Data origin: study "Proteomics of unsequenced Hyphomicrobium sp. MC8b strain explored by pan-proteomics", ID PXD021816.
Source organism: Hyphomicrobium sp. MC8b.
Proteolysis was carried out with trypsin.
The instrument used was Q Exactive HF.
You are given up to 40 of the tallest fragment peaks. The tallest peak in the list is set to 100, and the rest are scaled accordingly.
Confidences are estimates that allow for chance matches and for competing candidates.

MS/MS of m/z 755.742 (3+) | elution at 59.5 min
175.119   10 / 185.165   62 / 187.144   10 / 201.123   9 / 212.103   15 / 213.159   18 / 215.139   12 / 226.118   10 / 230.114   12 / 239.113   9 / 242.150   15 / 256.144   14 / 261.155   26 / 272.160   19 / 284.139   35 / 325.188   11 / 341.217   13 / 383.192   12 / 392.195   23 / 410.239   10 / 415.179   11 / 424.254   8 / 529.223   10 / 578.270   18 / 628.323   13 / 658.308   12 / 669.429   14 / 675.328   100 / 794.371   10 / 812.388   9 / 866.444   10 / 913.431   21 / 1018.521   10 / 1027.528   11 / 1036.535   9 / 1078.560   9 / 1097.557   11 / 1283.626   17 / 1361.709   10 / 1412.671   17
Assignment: VLQTLGLKEGEAITHPWMNK
Confidence: very high
PTMs: none; Chemical formula: C102H165N27O29S; Explained intensity: 78%; Cleavages seen: 11 of 19; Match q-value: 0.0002; Order taken from the database: V1-L2, T4-K8, G10-E11, A12-I13, N19-K20
Fragment annotation:
185.165,a2
187.144,int. TL-CO
212.103,int. QT-H2O
213.159,b2
215.139,int. TL
230.114,int. QT
239.113,int. TH
242.150,int. LQ
256.144,int. PW-CO
261.155,y2
272.160,int. TLG
284.139,int. PW
341.217,b3
392.195,y3
415.179,int. PWM
424.254,b4-H2O
529.223,int. PWMN
578.270,y4
658.308,y5-NH3
675.328,y5
812.388,y6
913.431,y7
1018.521,y18-NH3^2+
1097.557,y9
1283.626,y11
1412.671,y12